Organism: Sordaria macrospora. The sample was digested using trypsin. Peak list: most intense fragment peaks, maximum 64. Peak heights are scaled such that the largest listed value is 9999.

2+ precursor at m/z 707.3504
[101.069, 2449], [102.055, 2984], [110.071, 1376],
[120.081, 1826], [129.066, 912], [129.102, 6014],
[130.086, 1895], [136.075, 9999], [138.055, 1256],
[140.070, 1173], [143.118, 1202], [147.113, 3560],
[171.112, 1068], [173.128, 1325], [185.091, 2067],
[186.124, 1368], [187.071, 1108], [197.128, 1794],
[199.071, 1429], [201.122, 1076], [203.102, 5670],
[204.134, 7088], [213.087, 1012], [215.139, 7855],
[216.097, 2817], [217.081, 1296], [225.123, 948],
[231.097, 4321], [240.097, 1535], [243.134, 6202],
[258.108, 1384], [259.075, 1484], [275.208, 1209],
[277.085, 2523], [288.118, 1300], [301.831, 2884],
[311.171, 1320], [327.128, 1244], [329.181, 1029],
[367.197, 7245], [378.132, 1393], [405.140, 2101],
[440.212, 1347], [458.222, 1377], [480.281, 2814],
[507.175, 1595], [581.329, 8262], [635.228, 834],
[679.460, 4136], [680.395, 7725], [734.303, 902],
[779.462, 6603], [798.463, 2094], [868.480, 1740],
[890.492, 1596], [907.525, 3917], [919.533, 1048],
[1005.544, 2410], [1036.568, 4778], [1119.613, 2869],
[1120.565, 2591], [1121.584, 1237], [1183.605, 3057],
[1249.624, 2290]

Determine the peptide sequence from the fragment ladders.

Taking the precursor at m/z 707.3504 with its charge of 2+, we get a neutral mass of 1412.686 Da.

y series, reading in from the C-terminus, initial value water plus a proton (19.018):
y1 147.113: +128.095 = K
y2 204.134: +57.021 = G
y3 367.197: +163.063 = Y
y4 480.281: +113.084 = L/I
y5 581.329: +101.048 = T
y6 680.395: +99.066 = V
y7 779.462: +99.067 = V
y8 907.525: +128.063 = Q
y9 1036.568: +129.043 = E
y10 1183.605: +147.037 = M(+15.99)
From: last y ion; to: whole peptide (MH+); difference: 230.09 = a gap consistent with E + T

b-ion ladder, read starting at the N-terminus, from a single proton (1.007):
b2 231.097: +230.090 = a gap consistent with E + T, or M + V
b3 378.132: +147.035 = M(+15.99)
b4 507.175: +129.043 = E
b5 635.228: +128.053 = Q
b6 734.303: +99.075 = V

That gives [230.090]M(ox)EQVVTLYGK; these steps do not settle the rest. L is written for L/I.

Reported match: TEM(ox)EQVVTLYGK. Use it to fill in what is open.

- TE: calculated 230.090, observed 230.090
The peptide's calculated mass is 1412.686 Da.

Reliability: secure
Explained peaks: Imm-Y = 136.075, y5 = 581.329, internal TL = 215.139, y6 = 680.395, y3 = 367.197, y2 = 204.134, y7 = 779.462, y1-H2O = 129.102, a2 = 203.102, y9 = 1036.568, b2 = 231.097, y8 = 907.525, y1 = 147.113, y10 = 1183.605, Imm-E = 102.055, y4 = 480.281, internal EM(ox) = 277.085, internal M(ox)EQ = 405.140, y1-NH3 = 130.086, internal TL-H2O = 197.128, y8-NH3 = 890.492, b4 = 507.175, internal EQ-H2O = 240.097, internal EM(ox)-H2O = 259.075, b3 = 378.132, internal EQ = 258.108, y2-H2O = 186.124, internal VT-CO = 173.128, internal VT = 201.122, b2-H2O = 213.087, b6 = 734.303, b5 = 635.228